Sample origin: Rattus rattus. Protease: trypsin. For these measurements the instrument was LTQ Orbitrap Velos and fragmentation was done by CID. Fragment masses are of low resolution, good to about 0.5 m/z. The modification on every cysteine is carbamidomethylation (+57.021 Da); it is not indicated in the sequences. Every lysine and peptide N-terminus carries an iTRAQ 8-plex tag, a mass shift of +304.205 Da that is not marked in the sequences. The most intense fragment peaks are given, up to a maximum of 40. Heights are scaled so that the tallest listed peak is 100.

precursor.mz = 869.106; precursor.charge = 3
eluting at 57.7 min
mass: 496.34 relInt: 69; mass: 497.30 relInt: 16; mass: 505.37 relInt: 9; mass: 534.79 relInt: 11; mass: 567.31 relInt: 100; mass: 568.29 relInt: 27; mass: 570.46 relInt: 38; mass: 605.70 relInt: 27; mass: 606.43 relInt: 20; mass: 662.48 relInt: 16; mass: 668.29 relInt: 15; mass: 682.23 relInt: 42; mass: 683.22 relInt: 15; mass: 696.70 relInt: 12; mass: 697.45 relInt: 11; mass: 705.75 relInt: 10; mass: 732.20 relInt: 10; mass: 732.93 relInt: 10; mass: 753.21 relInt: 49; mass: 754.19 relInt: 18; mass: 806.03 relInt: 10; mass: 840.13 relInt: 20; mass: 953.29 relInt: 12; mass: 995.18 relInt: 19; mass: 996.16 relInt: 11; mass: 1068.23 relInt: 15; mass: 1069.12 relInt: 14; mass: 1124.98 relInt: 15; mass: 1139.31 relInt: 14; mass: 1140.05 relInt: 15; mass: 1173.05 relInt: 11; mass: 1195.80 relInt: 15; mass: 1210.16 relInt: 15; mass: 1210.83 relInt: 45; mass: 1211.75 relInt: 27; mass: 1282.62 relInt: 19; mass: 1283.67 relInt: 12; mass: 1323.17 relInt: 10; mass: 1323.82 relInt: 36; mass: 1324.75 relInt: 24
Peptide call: SLYGDLDAALSAEELADAPHSR, probability 99%
Mods: only the fixed ones | Molecular formula: C105[13C]7H177N30[15N]O40 | Matched intensity: 67% | Cleavages seen: 12 of 21 | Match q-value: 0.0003 | Neutral mass: 2604.296 Da
What each peak is: y4 at 496.34, y5 at 567.31, y6 at 682.23, y7 at 753.21, y12 at 1282.62, b2 at 505.37, b3 at 668.29, b8 2+ at 570.46, b9 at 1210.83, b10 at 1323.82, b11 2+ at 705.75, b13 2+ at 806.03, b20 2+ at 1173.05, y4 iso1 at 497.30, y5 iso1 at 568.29, y6 iso1 at 683.22, y7 iso1 at 754.19, b9 iso1 at 1211.75, y12 iso1 at 1283.67, b10 iso1 at 1324.75